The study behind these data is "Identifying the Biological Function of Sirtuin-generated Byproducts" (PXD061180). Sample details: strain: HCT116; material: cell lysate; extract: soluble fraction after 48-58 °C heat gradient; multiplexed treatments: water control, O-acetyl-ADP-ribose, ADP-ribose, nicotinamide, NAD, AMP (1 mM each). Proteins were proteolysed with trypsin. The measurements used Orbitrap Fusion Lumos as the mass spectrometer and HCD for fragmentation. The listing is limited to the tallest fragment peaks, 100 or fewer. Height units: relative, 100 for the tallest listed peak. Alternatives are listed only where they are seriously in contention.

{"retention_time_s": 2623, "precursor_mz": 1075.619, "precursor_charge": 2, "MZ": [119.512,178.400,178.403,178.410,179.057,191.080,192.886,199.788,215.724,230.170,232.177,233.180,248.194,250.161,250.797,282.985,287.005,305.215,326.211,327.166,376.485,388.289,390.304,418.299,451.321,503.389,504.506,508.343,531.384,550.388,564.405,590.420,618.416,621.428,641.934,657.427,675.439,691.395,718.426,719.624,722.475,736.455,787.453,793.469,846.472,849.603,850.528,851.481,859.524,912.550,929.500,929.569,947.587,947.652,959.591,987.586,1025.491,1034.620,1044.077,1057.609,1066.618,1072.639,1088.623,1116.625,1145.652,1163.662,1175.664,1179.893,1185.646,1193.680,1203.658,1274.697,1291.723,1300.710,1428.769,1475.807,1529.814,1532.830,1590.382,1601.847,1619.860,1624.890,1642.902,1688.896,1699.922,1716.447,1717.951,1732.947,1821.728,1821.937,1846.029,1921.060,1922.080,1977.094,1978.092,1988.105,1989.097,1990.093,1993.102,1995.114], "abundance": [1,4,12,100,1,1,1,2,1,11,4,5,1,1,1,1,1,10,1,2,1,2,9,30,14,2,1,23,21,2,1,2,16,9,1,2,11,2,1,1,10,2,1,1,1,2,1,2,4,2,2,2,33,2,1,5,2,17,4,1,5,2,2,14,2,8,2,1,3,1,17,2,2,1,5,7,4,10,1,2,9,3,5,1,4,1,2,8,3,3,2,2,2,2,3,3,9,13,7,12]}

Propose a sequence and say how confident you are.
[TMTpro]-LLSGPSQESPQTLGK[TMTpro] - 99%

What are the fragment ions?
[(305.215, "tag ion"), (327.166, "internal PQT"), (390.304, "a1"), (418.299, "b1"), (451.321, "y1"), (503.389, "a2"), (508.343, "y2"), (531.384, "b2"), (590.420, "a3"), (618.416, "b3"), (621.428, "y3"), (657.427, "b4-H2O"), (675.439, "b4"), (722.475, "y4"), (850.528, "y5"), (859.524, "b6"), (929.569, "y6-H2O"), (947.587, "y6"), (959.591, "a7"), (987.586, "b7"), (1034.620, "y7"), (1066.618, "precursor-H2O++"), (1088.623, "a8"), (1116.625, "b8"), (1145.652, "y8-H2O"), (1163.662, "y8"), (1175.664, "a9"), (1185.646, "b9-H2O"), (1203.658, "b9"), (1274.697, "y9-NH3"), (1291.723, "y9"), (1300.710, "b10"), (1428.769, "b11"), (1475.807, "y11"), (1529.814, "b12"), (1532.830, "y12"), (1601.847, "y13-H2O"), (1619.860, "y13"), (1624.890, "b13-H2O"), (1642.902, "b13"), (1699.922, "b14"), (1732.947, "y14")]

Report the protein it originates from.
DNA-binding protein REPIN1 (REPIN1, Q9BWE0), residues 19 to 33.

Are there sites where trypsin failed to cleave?
None.

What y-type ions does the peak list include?
y1, y2, y3, y4, y5, y6, y7, y8, y9, y11, y12, y13 and y14.